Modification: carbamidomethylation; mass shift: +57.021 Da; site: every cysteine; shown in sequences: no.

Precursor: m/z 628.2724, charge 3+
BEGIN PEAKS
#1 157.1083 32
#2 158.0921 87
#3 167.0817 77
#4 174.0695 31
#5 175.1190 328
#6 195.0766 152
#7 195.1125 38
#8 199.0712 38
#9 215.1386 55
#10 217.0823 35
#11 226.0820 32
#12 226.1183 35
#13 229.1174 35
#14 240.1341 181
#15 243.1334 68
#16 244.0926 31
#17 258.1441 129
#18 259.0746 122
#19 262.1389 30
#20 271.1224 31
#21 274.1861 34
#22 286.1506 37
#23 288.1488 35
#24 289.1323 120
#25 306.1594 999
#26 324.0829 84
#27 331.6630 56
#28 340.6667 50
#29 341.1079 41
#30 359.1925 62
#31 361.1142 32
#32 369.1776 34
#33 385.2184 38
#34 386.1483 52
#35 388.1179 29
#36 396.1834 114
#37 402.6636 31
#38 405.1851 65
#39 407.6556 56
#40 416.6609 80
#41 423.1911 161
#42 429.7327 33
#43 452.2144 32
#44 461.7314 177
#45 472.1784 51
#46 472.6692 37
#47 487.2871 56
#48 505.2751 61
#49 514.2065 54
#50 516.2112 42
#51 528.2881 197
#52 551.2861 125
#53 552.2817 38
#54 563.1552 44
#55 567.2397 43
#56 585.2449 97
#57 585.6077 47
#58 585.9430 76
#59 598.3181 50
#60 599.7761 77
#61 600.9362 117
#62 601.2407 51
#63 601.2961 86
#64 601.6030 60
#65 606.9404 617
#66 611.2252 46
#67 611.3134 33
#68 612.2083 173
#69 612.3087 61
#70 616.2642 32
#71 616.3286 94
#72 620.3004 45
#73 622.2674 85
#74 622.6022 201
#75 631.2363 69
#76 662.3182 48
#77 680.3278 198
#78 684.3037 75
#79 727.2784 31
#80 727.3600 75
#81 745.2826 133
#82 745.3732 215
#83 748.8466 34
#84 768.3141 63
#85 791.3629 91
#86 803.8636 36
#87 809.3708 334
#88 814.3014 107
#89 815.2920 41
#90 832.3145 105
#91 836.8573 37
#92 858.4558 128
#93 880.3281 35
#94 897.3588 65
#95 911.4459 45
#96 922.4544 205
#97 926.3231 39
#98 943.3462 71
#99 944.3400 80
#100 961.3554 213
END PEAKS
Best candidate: [-17.0265]-QM[+15.9949]EKDNSELEEKM[+15.9949]EK [very high]
Modifications: cyclisation to pyroglutamate on the N-terminus, oxidation on M2 and oxidation on M13 | Error: -1.0 ppm | Explained intensity: 52% | Backbone bonds with an ion: 11 of 14 | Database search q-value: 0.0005 | From protein: DNA repair protein RAD50 (RAD50, Q92878) | Taxon: Homo sapiens | Precursor neutral mass: 1881.795 Da | Residues the ladder does not order: Q1-M2, M13-K15
Annotated peaks: y3 +M[+15.9949]EK at 423.1911; y4 +K at 551.2861; y5 +E at 680.3278; y5^2 at 340.6667; y6 +E at 809.3708; y6^2 at 405.1851; y7 +L at 922.4544; y7^2 at 461.7314; y11^2 at 684.3037; b2 +[-17.0265]-QM[+15.9949] at 259.0746; b3 +E at 388.1179; b4 +K at 516.2112; b5 +D at 631.2363; b6 +N at 745.2826; b7 +S at 832.3145; b7^2 at 416.6609; b8 +E at 961.3554; y2-18 at 258.1441; y3-64 at 359.1925; y4-64 at 487.2871; y5-64 at 616.3286; y5-18 at 662.3182; y5-18^2 at 331.6630; y6-64 at 745.3732; y6-18 at 791.3629; y6-18^2 at 396.1834; y7-64 at 858.4558; y7-64^2 at 429.7327; y13-18^2 at 803.8636; b2-64 at 195.0766; b4-64 at 452.2144; b5-64 at 567.2397; b6-18 at 727.2784; b7-64 at 768.3141; b7-18 at 814.3014; b7-17 at 815.2920; b7-18^2 at 407.6556; b8-64 at 897.3588; b8-18 at 943.3462; b8-18^2 at 472.1784; b8-17^2 at 472.6692; parent-64^3 at 606.9404; parent-18^3 at 622.2674; parent-17^3 at 622.6022

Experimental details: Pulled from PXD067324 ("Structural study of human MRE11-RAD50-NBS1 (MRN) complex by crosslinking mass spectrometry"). The sample was obtained from Homo sapiens. Crosslinking mass spectrometry of purified recombinant human MRE11-RAD50-NBS1 (MRN) complex bound to DNA in the presence of ATM, to support cryo-EM structural models of DNA end sensing. One crosslinked gel sample was injected twice with two stepped collision energy settings. The sample: material: purified recombinant MRN complex with ATM and DNA; strain: Expi293F (expression host); treatment: BS3 crosslinking with 80 bp dsDNA, ATP and ATM; extract: in-gel trypsin digest. The digesting enzyme was trypsin. MS instrument: Orbitrap Exploris 480. These are deconvoluted peaks, so an ion of higher charge, the precursor included, can appear at its 1+ m/z.